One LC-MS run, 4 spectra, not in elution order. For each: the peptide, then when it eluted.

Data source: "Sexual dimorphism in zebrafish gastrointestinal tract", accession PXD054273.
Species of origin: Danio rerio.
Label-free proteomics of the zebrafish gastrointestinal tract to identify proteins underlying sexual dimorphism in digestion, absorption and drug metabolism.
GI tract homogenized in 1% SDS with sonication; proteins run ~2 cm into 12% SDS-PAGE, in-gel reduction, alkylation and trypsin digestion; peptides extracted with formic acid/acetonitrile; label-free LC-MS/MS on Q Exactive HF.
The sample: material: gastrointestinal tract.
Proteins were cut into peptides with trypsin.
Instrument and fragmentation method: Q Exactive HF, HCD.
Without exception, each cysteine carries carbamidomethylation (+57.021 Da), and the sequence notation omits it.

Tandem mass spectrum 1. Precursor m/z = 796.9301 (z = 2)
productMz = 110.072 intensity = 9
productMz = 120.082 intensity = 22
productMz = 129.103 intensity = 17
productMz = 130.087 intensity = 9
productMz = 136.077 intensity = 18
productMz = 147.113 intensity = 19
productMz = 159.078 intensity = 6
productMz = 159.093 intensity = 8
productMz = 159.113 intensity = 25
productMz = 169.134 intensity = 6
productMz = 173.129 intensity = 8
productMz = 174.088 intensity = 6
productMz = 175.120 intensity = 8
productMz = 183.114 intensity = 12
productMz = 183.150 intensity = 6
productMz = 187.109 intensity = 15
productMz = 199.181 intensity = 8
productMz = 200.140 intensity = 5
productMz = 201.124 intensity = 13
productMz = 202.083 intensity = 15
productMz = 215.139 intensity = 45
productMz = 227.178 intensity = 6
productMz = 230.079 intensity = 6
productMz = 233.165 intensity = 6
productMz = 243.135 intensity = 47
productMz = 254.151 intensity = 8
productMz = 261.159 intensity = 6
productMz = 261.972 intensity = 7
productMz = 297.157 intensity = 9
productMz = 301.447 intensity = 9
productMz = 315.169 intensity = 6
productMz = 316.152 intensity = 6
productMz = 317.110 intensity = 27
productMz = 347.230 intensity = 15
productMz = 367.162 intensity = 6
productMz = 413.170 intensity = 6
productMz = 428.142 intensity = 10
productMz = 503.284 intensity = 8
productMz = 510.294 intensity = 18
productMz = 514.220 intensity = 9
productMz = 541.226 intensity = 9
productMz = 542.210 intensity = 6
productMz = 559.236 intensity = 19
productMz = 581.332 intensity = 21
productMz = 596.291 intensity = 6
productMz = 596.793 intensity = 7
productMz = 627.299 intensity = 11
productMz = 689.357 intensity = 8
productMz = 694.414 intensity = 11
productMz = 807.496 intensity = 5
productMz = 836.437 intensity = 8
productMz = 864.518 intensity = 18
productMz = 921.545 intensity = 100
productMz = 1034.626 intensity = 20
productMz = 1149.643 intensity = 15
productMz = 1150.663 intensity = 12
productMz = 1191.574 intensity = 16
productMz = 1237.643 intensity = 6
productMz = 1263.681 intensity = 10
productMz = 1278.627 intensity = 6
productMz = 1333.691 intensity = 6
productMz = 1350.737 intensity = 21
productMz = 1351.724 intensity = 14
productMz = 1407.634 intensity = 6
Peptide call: LESNDIGGLLAYSLK - confident
Fragment assignments: 129.103 (y1-H2O), 130.087 (y1-NH3), 136.077 (imm Y), 147.113 (y1), 173.129 (int SL-CO), 174.088 (int SN-CO), 183.114 (int SL-H2O), 199.181 (int LL-CO), 201.124 (int SL), 202.083 (int SN), 215.139 (a2), 227.178 (int LL), 230.079 (int ND), 243.135 (b2), 317.110 (int SND), 347.230 (y3), 510.294 (y4), 541.226 (b5-H2O), 542.210 (b5-NH3), 559.236 (b5), 581.332 (y5), 694.414 (y6), 807.496 (y7), 864.518 (y8), 921.545 (y9), 1034.626 (y10), 1149.643 (y11), 1263.681 (y12), 1333.691 (y13-NH3), 1350.737 (y13)
Retention time: 72.1 min

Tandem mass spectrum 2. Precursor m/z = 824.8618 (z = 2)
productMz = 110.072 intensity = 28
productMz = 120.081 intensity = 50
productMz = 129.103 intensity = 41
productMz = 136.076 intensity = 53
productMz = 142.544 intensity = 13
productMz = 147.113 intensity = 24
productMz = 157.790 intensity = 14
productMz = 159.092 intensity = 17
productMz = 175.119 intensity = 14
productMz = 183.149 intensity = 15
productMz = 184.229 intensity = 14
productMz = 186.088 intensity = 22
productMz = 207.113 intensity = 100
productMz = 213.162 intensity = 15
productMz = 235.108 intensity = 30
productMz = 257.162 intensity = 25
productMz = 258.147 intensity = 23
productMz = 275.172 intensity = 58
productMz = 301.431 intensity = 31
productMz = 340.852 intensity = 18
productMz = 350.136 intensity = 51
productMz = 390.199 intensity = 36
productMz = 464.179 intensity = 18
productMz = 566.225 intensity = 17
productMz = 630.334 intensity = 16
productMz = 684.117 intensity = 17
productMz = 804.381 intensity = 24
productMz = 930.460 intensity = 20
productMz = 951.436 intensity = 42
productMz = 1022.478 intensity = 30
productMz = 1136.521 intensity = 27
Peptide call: SFDYNAFVDEAN[Deamidated]QK - confident
Fragment assignments: 120.081 (imm F), 129.103 (y1-H2O), 136.076 (imm Y), 147.113 (y1), 186.088 (int NA), 207.113 (a2), 235.108 (b2), 257.162 (y2-H2O), 258.147 (y2-NH3), 275.172 (y2), 350.136 (b3), 390.199 (y3), 464.179 (int DYNA), 804.381 (y7), 951.436 (y8), 1022.478 (y9), 1136.521 (y10)
Retention time: 62.4 min

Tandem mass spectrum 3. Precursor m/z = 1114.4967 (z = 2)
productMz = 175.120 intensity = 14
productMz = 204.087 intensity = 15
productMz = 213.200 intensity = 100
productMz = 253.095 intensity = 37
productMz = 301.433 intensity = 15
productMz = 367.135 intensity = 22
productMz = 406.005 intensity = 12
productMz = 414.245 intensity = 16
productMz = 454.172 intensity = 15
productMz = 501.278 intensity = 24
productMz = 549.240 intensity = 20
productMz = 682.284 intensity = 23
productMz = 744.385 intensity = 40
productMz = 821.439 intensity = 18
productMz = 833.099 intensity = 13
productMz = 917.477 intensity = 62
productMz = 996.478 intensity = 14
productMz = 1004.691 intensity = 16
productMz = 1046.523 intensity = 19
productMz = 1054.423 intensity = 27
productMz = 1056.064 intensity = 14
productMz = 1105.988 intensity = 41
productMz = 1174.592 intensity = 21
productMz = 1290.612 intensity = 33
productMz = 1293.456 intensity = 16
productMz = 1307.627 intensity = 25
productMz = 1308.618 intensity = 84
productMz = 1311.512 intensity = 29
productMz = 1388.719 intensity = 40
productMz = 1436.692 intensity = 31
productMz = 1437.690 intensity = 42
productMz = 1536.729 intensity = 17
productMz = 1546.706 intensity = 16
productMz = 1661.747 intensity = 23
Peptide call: N[Deamidated]HNSIDEQDQEPTAFSPAAR - probable
Fragment assignments: 175.120 (y1), 253.095 (b2), 367.135 (b3), 414.245 (y4), 454.172 (b4), 501.278 (y5), 549.240 (b5-H2O), 682.284 (b6), 917.477 (y9), 1046.523 (y10), 1054.423 (b9), 1105.988 (precursor-NH3 2+), 1174.592 (y11), 1311.512 (b11), 1546.706 (y14), 1661.747 (y15)
Retention time: 34.4 min

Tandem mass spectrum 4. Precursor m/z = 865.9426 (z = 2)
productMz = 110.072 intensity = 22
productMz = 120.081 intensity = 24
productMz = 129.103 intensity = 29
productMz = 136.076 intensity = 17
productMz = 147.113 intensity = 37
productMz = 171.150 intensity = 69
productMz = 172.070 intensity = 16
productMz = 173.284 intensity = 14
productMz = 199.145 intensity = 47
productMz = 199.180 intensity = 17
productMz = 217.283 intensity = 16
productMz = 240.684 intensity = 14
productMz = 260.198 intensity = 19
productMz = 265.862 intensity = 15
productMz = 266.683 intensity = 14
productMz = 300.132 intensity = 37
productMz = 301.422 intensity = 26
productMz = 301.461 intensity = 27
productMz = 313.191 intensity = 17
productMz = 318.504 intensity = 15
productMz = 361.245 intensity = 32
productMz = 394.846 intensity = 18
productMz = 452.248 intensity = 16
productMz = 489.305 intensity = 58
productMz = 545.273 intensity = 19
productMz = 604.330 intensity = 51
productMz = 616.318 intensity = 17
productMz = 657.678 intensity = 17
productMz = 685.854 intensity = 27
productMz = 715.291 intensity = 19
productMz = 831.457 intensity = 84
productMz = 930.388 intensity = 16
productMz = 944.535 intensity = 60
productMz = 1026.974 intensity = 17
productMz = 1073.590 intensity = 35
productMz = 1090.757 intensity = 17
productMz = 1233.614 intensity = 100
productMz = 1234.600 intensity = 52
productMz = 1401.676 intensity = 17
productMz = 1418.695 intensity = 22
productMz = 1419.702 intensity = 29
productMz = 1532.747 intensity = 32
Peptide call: VVNGQCEININ[Deamidated]GATLK - confident
Fragment assignments: 129.103 (y1-H2O), 147.113 (y1), 171.150 (a2), 199.145 (b2), 260.198 (y2), 300.132 (int NGQ), 313.191 (b3), 361.245 (y3), 489.305 (y5), 604.330 (y6), 831.457 (y8), 944.535 (y9), 1073.590 (y10), 1233.614 (y11), 1401.676 (y13-NH3), 1418.695 (y13), 1419.702 (y13 iso1), 1532.747 (y14)
Retention time: 49.0 min